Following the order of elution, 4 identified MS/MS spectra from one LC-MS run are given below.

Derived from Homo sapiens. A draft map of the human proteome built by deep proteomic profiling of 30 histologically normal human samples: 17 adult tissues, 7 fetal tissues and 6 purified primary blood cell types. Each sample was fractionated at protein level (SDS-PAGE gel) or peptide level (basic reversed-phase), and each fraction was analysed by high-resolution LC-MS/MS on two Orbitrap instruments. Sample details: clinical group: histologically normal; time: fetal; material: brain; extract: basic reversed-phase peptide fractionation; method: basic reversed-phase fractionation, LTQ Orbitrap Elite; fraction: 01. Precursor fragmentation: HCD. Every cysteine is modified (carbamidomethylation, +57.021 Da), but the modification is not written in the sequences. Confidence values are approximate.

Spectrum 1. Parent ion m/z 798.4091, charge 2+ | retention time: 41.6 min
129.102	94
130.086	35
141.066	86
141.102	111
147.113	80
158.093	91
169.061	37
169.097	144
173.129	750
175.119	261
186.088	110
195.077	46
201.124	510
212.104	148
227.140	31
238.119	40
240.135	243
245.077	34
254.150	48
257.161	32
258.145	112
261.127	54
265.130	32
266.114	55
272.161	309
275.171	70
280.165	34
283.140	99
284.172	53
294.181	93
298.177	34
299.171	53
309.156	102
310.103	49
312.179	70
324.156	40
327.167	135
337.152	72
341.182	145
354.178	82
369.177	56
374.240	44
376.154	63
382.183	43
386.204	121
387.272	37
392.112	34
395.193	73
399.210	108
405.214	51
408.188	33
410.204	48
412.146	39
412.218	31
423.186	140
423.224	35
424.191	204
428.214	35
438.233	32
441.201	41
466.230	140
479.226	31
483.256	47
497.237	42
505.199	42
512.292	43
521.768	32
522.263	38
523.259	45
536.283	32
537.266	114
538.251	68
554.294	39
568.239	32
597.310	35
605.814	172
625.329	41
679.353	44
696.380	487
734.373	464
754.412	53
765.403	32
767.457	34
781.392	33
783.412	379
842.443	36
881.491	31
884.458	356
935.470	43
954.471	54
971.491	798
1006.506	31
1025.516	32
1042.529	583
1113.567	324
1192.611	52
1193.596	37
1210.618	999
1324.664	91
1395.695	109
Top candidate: SIANPAASTSPSLSHR, probability 0.99
Error: -1.7 ppm
Residues whose order the peaks leave open: S1-I2, P11-S12
Fragment annotation: 141.102 = int PA-CO, 158.093 = y_1-NH3, 169.097 = int PA, 173.129 = a_2, 175.119 = y_1, 186.088 = int AN, 201.124 = b_2, 212.104 = int NP, 240.135 = int PAA, 254.150 = b_3-H2O, 272.161 = b_3, 280.165 = int PSL-H2O, 283.140 = int ANP, 298.177 = int PSL, 299.171 = int IAN, 312.179 = y_2, 327.167 = int PAAS, 354.178 = int ANPA, 369.177 = b_4-NH3, 382.183 = y_3-NH3, 386.204 = b_4, 399.210 = y_3, 428.214 = int PAAST, 466.230 = b_5-NH3, 483.256 = b_5, 512.292 = y_4, 521.768 = y_10++, 536.283 = b_6-H2O, 537.266 = b_6-NH3, 554.294 = b_6, 605.814 = y_12++, 625.329 = b_7, 679.353 = y_6-NH3, 696.380 = y_6, 765.403 = y_7-H2O, 783.412 = y_7, 884.458 = y_8, 954.471 = y_9-NH3, 971.491 = y_9, 1042.529 = y_10, 1113.567 = y_11, 1192.611 = y_12-H2O, 1193.596 = y_12-NH3, 1210.618 = y_12, 1324.664 = y_13, 1395.695 = y_14

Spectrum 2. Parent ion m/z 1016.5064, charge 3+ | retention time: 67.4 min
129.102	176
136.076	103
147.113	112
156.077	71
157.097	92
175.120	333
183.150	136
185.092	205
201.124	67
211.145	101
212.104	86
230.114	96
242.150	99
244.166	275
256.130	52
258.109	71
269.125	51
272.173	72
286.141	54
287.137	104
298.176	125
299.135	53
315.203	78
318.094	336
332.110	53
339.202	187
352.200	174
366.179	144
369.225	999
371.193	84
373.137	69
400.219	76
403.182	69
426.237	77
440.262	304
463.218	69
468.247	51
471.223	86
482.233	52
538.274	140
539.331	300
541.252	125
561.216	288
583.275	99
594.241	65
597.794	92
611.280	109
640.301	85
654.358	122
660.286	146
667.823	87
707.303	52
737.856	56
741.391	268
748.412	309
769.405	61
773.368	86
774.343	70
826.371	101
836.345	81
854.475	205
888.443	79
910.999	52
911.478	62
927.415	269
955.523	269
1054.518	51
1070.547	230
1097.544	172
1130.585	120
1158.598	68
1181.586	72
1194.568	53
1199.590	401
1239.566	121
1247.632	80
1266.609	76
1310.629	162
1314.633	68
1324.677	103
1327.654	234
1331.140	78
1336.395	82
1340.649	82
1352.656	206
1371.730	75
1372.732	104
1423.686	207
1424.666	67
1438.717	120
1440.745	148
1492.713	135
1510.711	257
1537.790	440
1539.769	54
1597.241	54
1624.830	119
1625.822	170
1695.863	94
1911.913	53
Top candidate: ASPSTSSAHTPSQIASPLQEDTLSDVAPPR, probability 0.99
Error: +4.3 ppm
Residues whose order the peaks leave open: A1-P3, S4-H9, P11-Q13
Fragment annotation: 157.097 = int SP-CO, 175.120 = y_1, 183.150 = int PL-CO, 185.092 = int SP, 201.124 = int LS, 211.145 = int PL, 230.114 = int QE-CO, 242.150 = int QI, 256.130 = b_3, 258.109 = int QE, 272.173 = y_2, 286.141 = int PST, 298.176 = int SPL, 339.202 = int PLQ, 352.200 = y_3-NH3, 369.225 = y_3, 371.193 = int LQE, 373.137 = int QED, 400.219 = int SQIA, 426.237 = int PSQI, 440.262 = y_4, 468.247 = int PLQE, 539.331 = y_5, 583.275 = int PLQED, 611.280 = b_13-H2O++, 654.358 = y_6, 667.823 = b_14-H2O++, 741.391 = y_7, 769.405 = y_14++, 826.371 = b_9, 854.475 = y_8, 927.415 = b_10, 955.523 = y_9, 1070.547 = y_10, 1181.586 = y_11-H2O, 1199.590 = y_11, 1239.566 = b_13, 1310.629 = y_12-NH3, 1327.654 = y_12, 1331.140 = b_27-H2O++, 1352.656 = b_14, 1423.686 = b_15, 1440.745 = y_13, 1492.713 = b_16-H2O, 1510.711 = b_16, 1537.790 = y_14, 1624.830 = y_15, 1625.822 = y_15 isotope, 1695.863 = y_16

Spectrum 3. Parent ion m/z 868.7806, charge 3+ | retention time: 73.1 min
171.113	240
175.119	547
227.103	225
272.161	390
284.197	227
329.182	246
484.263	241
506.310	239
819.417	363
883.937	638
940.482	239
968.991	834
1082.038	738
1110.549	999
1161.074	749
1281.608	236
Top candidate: LGITGPEGIEISRPEELEAEATHR, probability 0.90
Error: +0.3 ppm
Residues whose order the peaks leave open: L1-G2, P6-E7, I11-R13, P14-E20, A21-H23
Fragment annotation: 171.113 = b_2, 175.119 = y_1, 227.103 = int PE, 272.161 = int GIT, 284.197 = b_3, 329.182 = int GITG, 484.263 = y_4, 819.417 = y_14++, 883.937 = y_15++, 940.482 = y_16++, 968.991 = y_17++, 1082.038 = y_19++, 1110.549 = y_20++, 1161.074 = y_21++, 1281.608 = y_11

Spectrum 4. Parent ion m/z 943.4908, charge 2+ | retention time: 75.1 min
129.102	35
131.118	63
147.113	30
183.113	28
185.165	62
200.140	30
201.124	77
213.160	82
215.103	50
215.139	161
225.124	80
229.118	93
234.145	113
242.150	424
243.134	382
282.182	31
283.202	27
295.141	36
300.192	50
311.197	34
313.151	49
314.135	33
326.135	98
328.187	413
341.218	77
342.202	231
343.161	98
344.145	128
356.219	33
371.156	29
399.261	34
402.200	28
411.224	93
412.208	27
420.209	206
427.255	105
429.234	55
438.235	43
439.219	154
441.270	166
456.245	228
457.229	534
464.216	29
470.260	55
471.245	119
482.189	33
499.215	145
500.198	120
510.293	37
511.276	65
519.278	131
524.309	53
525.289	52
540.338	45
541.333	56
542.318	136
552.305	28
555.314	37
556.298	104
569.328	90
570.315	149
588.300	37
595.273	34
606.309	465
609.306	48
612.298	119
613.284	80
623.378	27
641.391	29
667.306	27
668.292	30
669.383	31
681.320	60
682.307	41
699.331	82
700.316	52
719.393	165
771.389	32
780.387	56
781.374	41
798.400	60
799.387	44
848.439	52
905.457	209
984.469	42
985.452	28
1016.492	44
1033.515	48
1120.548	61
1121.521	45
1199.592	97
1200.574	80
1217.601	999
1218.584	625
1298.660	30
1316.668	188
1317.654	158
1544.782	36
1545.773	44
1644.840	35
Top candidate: LQ[Deamidated]VDIVPSQGEISVGESK, probability 0.99
Error: -0.5 ppm
Residues whose order the peaks leave open: L1-Q2, G15-E16
Fragment annotation: 129.102 = y_1-H2O, 147.113 = y_1, 183.113 = int IS-H2O, 185.165 = int IV-CO, 201.124 = int IS, 213.160 = int IV, 215.103 = int VD, 215.139 = a_2, 225.124 = b_2-H2O, 229.118 = int Q[Deamidated]V, 234.145 = y_2, 243.134 = b_2, 282.182 = int ISV-H2O, 295.141 = int PSQ-H2O, 300.192 = int ISV, 313.151 = int PSQ, 328.187 = int VDI, 342.202 = b_3, 344.145 = int Q[Deamidated]VD, 402.200 = y_4-H2O, 420.209 = y_4, 427.255 = int VDIV, 429.234 = a_4, 439.219 = b_4-H2O, 457.229 = b_4, 499.215 = int PSQGE, 519.278 = y_5, 542.318 = a_5, 552.305 = b_5-H2O, 570.315 = b_5, 588.300 = y_6-H2O, 606.309 = y_6, 609.306 = y_12++, 612.298 = int PSQGEI, 641.391 = a_6, 669.383 = b_6, 719.393 = y_7, 848.439 = y_8, 905.457 = y_9, 1016.492 = y_10-NH3, 1033.515 = y_10, 1120.548 = y_11, 1199.592 = y_12-H2O, 1200.574 = y_12-NH3, 1217.601 = y_12, 1298.660 = y_13-H2O, 1316.668 = y_13, 1544.782 = y_15, 1545.773 = y_15 isotope